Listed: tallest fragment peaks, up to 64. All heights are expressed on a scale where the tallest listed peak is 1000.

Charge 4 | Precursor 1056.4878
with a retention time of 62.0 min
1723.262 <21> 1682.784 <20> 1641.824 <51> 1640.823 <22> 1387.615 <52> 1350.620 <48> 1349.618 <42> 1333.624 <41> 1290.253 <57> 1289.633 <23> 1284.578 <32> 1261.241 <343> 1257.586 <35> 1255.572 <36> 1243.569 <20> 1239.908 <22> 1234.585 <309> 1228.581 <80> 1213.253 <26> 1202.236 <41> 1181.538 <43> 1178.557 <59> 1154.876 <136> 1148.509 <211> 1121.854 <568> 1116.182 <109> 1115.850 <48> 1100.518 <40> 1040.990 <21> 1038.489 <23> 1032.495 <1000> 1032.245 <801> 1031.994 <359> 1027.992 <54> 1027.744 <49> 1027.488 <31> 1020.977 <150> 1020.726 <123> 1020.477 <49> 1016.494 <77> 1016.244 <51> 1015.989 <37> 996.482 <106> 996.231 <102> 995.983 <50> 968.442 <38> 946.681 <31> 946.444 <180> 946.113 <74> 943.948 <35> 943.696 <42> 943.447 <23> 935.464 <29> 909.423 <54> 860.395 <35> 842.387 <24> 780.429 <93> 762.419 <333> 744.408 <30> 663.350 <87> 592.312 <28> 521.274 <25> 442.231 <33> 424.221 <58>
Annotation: none made
Sequence: none found
Neutral mass: 4221.922 Da

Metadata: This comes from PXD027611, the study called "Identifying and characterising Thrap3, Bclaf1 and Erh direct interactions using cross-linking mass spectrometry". Sample from Mus musculus. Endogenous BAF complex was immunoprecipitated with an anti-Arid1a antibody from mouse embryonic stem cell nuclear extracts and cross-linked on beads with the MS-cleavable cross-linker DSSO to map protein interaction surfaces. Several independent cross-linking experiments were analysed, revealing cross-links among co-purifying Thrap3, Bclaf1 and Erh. Conditions of this sample: strain: mouse embryonic stem cells; material: nuclear extract; treatment: DSSO cross-linking; extract: anti-ARID1A immunoprecipitation, high-pH reversed-phase fractionated. Protease used: trypsin. MS/MS on Orbitrap Fusion Lumos, fragmentation by CID.